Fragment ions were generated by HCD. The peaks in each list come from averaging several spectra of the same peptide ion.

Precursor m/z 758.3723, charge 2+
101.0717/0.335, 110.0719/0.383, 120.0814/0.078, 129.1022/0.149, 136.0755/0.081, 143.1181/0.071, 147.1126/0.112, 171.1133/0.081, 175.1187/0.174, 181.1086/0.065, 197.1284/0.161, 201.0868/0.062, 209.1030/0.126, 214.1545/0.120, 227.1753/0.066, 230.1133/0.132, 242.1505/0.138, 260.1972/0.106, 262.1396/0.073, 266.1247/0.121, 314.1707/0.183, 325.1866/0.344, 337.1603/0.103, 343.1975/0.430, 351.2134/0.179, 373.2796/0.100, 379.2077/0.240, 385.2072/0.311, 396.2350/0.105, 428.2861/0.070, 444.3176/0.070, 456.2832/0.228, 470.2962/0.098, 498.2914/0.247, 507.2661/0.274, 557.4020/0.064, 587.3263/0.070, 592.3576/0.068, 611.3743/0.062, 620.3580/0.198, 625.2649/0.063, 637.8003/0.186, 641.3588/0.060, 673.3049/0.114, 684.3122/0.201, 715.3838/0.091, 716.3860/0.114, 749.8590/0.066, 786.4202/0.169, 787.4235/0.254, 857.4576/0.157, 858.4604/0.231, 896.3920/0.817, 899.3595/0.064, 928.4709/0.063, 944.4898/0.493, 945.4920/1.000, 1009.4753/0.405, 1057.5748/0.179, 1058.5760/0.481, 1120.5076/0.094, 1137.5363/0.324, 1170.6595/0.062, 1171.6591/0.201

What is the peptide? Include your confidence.
GIAHQLPDMSSGFR
Probability: 99%
Other candidates: none

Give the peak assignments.
896.3920 y8, 1009.4753 y9, 110.0719 imm. H, 101.0717 imm. Q, 1137.5363 b11, 507.2661 b5, 379.2077 b4, 684.3122 y6, 637.8003 y11^2+, 351.2134 a4, 175.1187 y1, 242.1505 b3, 209.1030 int(AH), 266.1247 int(HQ), 214.1545 a3, 337.1603 int(AHQ), 1120.5076 b11-17, 171.1133 b2, 120.0814 imm. F, 143.1181 a2, 749.8590 parent-17^2+, 181.1086 int(AH-28)

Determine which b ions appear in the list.
b2, b3, b4, b5 and b11.